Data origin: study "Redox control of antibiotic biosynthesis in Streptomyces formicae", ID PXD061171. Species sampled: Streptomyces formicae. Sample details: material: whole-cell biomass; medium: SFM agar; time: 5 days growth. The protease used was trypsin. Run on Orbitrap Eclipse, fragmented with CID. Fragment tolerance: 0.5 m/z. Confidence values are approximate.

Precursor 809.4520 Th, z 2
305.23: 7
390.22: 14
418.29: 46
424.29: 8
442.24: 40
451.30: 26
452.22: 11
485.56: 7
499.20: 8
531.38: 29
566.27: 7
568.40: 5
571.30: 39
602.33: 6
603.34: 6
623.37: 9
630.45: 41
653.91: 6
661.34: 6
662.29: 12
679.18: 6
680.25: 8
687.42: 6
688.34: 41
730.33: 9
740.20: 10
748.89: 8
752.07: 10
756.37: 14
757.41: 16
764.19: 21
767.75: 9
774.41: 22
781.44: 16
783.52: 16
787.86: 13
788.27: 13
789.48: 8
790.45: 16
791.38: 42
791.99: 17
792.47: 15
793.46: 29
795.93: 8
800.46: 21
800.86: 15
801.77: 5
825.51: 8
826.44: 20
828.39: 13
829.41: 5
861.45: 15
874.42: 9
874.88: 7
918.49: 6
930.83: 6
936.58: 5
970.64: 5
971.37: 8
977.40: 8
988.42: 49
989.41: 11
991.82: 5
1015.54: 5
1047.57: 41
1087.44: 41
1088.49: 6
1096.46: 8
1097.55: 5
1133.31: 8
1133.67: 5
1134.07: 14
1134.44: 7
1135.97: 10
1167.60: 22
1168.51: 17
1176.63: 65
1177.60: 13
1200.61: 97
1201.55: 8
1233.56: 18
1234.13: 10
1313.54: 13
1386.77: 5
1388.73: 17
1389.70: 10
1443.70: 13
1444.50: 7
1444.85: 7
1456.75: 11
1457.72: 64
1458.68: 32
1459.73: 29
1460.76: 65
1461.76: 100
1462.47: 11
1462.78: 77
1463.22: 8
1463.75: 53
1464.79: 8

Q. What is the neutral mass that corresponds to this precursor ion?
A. The expression (m/z − 1.00728) × 2 evaluates to 1616.889 Da.

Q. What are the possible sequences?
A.
* (tmtpro)-LLVC(cam)AGEEGPLR [99%]

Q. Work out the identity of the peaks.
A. 390.22 (a1), 418.29 (b1), 424.29 (y4-H2O), 442.24 (y4), 531.38 (b2), 571.30 (y5), 602.33 (a3), 630.45 (b3), 757.41 (y7), 790.45 (b4), 800.46 (precursor-H2O++), 828.39 (y8), 829.41 (y8 M+1), 861.45 (b5), 918.49 (b6), 971.37 (y9-NH3), 988.42 (y9), 989.41 (y9 M+1), 1047.57 (b7), 1087.44 (y10), 1088.49 (y10 M+1), 1176.63 (b8), 1177.60 (b8 M+1), 1200.61 (y11), 1201.55 (y11 M+1), 1233.56 (b9), 1443.70 (b11), 1444.50 (b11 M+1)

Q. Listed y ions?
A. y4, y5, y7, y8, y9, y10 and y11.

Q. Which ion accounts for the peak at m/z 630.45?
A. m/z 630.45 is labelled b3, which refers to the first 3 residues (LLV), charge 1+.